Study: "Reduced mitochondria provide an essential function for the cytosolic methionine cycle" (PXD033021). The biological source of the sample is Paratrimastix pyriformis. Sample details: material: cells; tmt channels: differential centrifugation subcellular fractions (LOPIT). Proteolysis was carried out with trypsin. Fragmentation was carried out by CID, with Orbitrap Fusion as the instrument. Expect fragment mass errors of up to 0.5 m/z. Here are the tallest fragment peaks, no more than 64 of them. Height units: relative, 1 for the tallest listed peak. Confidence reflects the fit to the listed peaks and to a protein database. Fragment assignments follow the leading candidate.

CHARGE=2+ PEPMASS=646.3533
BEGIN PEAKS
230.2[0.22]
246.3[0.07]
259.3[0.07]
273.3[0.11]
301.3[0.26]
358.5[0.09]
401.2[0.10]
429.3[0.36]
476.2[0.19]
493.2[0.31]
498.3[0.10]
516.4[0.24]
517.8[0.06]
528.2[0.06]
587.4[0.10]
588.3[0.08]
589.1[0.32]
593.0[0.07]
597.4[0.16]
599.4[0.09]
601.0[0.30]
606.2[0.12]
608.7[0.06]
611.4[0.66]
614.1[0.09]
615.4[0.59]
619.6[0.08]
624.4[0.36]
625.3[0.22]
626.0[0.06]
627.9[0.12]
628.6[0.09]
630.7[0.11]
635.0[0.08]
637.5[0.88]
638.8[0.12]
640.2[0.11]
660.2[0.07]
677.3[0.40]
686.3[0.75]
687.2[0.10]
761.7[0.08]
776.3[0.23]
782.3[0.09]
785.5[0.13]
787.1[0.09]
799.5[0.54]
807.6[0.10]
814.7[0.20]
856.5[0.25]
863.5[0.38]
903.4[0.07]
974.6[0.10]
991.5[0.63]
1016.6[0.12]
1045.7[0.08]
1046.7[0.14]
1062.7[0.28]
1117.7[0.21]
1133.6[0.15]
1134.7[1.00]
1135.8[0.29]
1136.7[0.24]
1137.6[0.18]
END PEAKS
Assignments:
- parent-H2O++, 637.5
- b5, 686.3
- y9, 991.5
- b4, 615.4
- b6, 799.5
- y6, 677.3
- y8, 863.5
- b2, 429.3
- y4, 493.2
- b1, 301.3
- b7, 856.5
- b3, 516.4
- y7, 776.3
- b9, 1117.7
- y4-NH3, 476.2
- b4-H2O, 597.4
- b8, 1016.6
- y5, 606.2
- a1, 273.3
- a4, 587.4
- b5 iso1, 687.2
- b3-H2O, 498.3
- y9-NH3, 974.6
- a2, 401.2
- y2-NH3, 259.3
- y6-NH3, 660.2
Proposed sequence: [+229.1629]-AQSVAIGC[+57.0215]TR
Confidence in the match: very high, 99%
Runners-up: none close
Precursor error: +0.3 ppm | Intensity explained: 53% | Bond coverage: 9 of 9 | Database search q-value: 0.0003 | Observed mass: 1290.692 Da | Residues whose order the peaks leave open: none